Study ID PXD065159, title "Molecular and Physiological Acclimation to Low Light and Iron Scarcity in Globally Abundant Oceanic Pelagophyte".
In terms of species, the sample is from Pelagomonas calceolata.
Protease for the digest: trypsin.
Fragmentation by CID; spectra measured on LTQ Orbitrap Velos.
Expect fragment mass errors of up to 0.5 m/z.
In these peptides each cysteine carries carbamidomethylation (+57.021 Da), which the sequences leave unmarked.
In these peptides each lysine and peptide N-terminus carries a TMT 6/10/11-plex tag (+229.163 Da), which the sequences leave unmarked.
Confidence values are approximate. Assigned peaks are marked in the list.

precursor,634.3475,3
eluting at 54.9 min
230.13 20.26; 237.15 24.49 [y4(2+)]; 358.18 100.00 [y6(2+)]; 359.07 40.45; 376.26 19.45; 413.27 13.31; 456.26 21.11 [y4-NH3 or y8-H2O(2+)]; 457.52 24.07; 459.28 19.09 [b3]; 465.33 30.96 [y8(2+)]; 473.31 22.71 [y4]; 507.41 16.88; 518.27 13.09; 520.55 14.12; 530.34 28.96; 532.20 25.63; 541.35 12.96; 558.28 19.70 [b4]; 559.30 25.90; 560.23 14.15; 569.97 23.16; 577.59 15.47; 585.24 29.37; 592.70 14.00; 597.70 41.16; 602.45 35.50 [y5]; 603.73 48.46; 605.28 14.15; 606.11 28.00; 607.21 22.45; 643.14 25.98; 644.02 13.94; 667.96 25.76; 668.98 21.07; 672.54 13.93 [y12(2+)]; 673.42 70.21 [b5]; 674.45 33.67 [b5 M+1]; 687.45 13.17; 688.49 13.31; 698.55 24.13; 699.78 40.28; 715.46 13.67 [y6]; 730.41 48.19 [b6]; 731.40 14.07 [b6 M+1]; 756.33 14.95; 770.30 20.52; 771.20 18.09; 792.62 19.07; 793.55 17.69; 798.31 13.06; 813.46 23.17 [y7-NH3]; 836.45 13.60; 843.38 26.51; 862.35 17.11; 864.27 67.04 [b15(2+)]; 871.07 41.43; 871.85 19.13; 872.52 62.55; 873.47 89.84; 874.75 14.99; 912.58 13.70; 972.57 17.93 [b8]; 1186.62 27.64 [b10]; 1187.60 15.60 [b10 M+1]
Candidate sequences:
- SAAVDGLEVDLEAARR (secure)
PTMs: only the fixed ones
Error: -0.5 ppm
Backbone bonds with an ion: 9 of 15
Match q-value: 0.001
From protein: IFT81 calponin homology domain-containing protein (PECAL_4P08300, A0A8J2X415)
Species: Pelagomonas calceolata
Measured neutral mass: 1900.021 Da
Residues the ladder does not order: S1-A3, L7-E8, V9-D10, A13-R15